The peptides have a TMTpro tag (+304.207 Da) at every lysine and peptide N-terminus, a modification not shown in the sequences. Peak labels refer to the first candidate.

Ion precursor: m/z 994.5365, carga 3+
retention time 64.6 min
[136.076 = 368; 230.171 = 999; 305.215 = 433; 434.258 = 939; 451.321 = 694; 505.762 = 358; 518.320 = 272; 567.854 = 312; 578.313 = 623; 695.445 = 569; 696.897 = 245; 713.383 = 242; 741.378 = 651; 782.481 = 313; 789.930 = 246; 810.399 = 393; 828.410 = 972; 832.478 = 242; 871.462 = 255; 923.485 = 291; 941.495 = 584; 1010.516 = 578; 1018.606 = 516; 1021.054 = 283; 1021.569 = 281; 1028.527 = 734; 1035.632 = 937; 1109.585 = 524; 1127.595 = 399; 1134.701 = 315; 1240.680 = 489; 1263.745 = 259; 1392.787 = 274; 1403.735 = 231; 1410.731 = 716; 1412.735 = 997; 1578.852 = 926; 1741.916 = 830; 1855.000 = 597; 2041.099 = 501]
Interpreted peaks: 136.076: immonium Y, 305.215: tag ion, 434.258: b1+, 451.321: y1+, 518.320: y6++, 567.854: y7++, 578.313: b3+, 695.445: y3+, 696.897: y9++, 713.383: a4+, 741.378: b4+, 782.481: y4+, 789.930: y11++, 810.399: b5-H2O+, 828.410: b5+, 871.462: y12++, 923.485: b6-H2O+, 941.495: b6+, 1010.516: b7-H2O+, 1018.606: y6-NH3+, 1021.054: y15++, 1028.527: b7+, 1035.632: y6+, 1109.585: b8-H2O+, 1127.595: b8+, 1134.701: y7+, 1240.680: b9+, 1263.745: y8+, 1392.787: y9+, 1403.735: b10+, 1578.852: y11+, 1741.916: y12+, 1855.000: y13+, 2041.099: y15+
What it could be:
1. EGSYSISVLYGEEEVPRSPFK: 0.99
Modifications: only the fixed ones | Elemental formula: C123[13C]14H211N27[15N]4O42 | Monoisotopic mass: 2980.5679 Da | Intensity explained: 82% | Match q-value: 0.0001 | Species: Mus musculus | Neutral mass: 2980.588 Da

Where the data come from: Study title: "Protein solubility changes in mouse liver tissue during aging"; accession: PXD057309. Material from Mus musculus was analysed. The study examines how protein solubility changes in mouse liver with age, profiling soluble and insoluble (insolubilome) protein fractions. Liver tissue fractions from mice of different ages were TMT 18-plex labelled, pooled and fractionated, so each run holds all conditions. Liver fractions run on short gels, in-gel trypsin digestion, TMT 18-plex labelling, pooled, basic pH reverse-phase offline fractionation, nano C18 acidic LC-MS/MS (90 min) in data-dependent HCD mode. Experimental condition: run type: fraction series; material: liver; fraction: 48. Digestion was done with trypsin. Which instrument and fragmentation? Orbitrap Exploris 480 and HCD.